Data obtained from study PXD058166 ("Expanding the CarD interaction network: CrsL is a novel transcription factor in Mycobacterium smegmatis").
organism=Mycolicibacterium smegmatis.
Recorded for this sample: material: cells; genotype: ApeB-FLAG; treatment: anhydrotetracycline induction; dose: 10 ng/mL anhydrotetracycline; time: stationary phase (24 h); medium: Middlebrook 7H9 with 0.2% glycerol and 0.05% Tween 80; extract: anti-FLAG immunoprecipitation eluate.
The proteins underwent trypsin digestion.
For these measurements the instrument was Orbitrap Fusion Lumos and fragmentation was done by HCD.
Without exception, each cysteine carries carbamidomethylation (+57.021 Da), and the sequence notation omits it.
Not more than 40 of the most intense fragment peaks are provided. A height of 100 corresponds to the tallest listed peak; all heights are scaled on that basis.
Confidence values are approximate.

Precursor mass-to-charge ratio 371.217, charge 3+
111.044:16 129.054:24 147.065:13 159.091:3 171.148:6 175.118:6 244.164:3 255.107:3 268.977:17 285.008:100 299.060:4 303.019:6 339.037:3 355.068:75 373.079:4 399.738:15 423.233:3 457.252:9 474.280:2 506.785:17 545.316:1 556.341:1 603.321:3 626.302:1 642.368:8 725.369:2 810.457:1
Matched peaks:
506.785  y8++
399.738  y6++
457.252  y7++
642.368  y5
175.118  y1
171.148  a2
159.091  immonium W
474.280  y3
545.316  y4
Interpretation: VVDRPAWIR
Probability correct: 0.99
Runners-up: -
Molecular formula: C51H82N16O12; Bond coverage: 7 of 8; Protein: Hydrolase (MSMEG_6112, A0R595); Location: 71-79; Taxon: Mycolicibacterium smegmatis